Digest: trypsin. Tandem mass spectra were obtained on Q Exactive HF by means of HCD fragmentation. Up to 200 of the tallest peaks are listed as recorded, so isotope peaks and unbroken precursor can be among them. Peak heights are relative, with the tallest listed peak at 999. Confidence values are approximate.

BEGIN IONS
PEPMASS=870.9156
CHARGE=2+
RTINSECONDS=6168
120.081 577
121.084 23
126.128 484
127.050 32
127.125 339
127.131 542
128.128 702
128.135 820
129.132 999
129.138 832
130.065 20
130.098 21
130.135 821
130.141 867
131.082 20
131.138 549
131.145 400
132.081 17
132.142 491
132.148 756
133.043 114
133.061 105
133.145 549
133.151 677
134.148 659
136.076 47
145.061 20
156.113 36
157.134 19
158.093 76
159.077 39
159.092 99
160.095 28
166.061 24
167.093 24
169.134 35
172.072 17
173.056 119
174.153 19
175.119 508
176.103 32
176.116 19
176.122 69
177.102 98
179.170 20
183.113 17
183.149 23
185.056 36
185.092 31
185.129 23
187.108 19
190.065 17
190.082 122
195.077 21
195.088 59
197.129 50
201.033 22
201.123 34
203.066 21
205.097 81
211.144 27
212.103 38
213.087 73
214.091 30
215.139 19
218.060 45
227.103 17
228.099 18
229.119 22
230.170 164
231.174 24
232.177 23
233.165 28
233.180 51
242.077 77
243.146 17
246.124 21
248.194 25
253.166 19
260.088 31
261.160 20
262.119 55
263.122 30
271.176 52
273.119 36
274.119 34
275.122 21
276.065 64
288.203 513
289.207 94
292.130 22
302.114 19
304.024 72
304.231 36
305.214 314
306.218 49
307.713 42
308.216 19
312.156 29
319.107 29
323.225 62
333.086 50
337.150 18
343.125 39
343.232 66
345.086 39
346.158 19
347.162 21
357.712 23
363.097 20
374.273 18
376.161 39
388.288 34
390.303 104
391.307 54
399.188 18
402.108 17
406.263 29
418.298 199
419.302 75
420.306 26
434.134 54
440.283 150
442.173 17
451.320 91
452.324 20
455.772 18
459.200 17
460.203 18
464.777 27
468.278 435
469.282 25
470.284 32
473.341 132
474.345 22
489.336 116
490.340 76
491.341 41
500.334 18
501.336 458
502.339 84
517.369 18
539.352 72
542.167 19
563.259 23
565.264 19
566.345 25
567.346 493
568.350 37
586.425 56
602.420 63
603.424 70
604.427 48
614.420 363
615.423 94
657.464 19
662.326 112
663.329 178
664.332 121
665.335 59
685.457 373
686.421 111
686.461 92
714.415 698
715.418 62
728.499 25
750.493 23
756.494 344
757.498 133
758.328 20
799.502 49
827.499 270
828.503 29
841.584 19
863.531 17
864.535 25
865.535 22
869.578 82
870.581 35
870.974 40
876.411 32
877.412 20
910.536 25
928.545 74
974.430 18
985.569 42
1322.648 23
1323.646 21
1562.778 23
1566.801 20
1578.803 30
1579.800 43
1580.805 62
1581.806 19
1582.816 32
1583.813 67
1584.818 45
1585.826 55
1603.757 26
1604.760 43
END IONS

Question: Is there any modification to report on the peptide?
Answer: Yes, the peptide bears a TMTpro tag on the N-terminus and carbamidomethylation on C7.

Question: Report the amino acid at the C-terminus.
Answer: N = asparagine.

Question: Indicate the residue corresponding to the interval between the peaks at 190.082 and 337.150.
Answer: Between the peaks lies a gap of 147.068, matching phenylalanine (F), for which the residue mass is 147.068.

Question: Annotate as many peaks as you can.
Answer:
m/z 190.082: y2
m/z 337.150: y3
m/z 468.278: b1
m/z 567.346: b2
m/z 714.415: b3
m/z 827.499: b4
m/z 928.545: b5
m/z 985.569: b6
m/z 172.072: y2-H2O
m/z 173.056: y2-NH3
m/z 376.161: y4-H2O
m/z 910.536: b5-H2O
m/z 440.283: a1
m/z 539.352: a2
m/z 686.421: a3
m/z 799.502: a4
m/z 242.077: int DSG-H2O
m/z 260.088: int DSG
m/z 262.119: int GFG
m/z 274.119: int SGF-H2O
m/z 292.130: int SGF
m/z 319.107: int TGC[Carbamidomethyl]
m/z 333.086: int GC[Carbamidomethyl]D
m/z 345.086: int C[Carbamidomethyl]DS-H2O
m/z 363.097: int C[Carbamidomethyl]DS
m/z 434.134: int TGC[Carbamidomethyl]D
m/z 120.081: immonium F
m/z 133.043: immonium C(cam)
m/z 136.076: immonium Y
m/z 305.214: cleaved tag
m/z 126.128: reporter ion
m/z 127.125: reporter ion
m/z 127.131: reporter ion
m/z 128.128: reporter ion
m/z 128.135: reporter ion
m/z 129.132: reporter ion
m/z 129.138: reporter ion
m/z 130.135: reporter ion
m/z 130.141: reporter ion
m/z 131.138: reporter ion
m/z 131.145: reporter ion
m/z 132.142: reporter ion
m/z 132.148: reporter ion
m/z 133.145: reporter ion
m/z 133.151: reporter ion
m/z 134.148: reporter ion
m/z 121.084: immonium F M+1
m/z 306.218: cleaved tag M+1
m/z 469.282: b1 M+1
m/z 568.350: b2 M+1
m/z 715.418: b3 M+1
m/z 828.503: b4 M+1

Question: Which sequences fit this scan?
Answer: {"[TMTpro]-YVFITGC[Carbamidomethyl]DSGFGN": "very high, 99%"}

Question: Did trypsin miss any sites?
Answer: No.